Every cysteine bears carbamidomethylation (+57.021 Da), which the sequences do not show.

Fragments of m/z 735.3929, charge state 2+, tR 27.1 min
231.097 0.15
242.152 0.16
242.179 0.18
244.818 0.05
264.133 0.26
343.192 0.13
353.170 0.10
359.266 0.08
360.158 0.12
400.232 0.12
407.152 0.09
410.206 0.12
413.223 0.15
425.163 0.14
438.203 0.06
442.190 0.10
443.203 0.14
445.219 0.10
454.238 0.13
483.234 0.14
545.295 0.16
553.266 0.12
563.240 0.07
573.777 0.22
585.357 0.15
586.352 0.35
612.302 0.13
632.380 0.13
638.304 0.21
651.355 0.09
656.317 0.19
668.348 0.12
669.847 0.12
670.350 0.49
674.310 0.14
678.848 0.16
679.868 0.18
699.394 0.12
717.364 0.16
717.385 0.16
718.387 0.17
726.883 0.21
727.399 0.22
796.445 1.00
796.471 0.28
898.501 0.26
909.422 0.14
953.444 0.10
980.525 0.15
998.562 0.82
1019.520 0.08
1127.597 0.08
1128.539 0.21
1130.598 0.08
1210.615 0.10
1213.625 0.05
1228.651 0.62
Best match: IQTETTPNPEVLK (0.99)
PTMs: none
Precursor mass error: -4.1 ppm
Bond coverage: 9 of 12
Source protein: Mitochondrial-type Fe-S cluster assembly protein NFU (CCNA_00060, A0A0H3C5V1)
Protein positions: 3-15
Taxon: Caulobacter vibrioides
Specificity: one end was not made by the enzyme
Order not shown by the fragments: P9-E10, L12-K13
Fragment matches:
231.10,internal TE
242.15,b2
343.19,b3
359.27,y3
410.21,internal TPNP
454.24,b4-H2O
585.36,y5
656.32,b6-H2O
669.85,y12-H2O++
670.35,y12-NH3++
678.85,y12++
699.39,y6
726.88,parent-NH3++
796.45,y7
980.53,y9-H2O
998.56,y9
1127.60,y10
1210.62,b11
1228.65,y11

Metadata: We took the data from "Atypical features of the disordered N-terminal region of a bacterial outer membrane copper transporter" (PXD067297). The sample under study is from Caulobacter vibrioides NA1000. Sample details: strain: NA1000; medium: PYE. The proteins underwent trypsin digestion. Spectra were acquired on timsTOF Pro.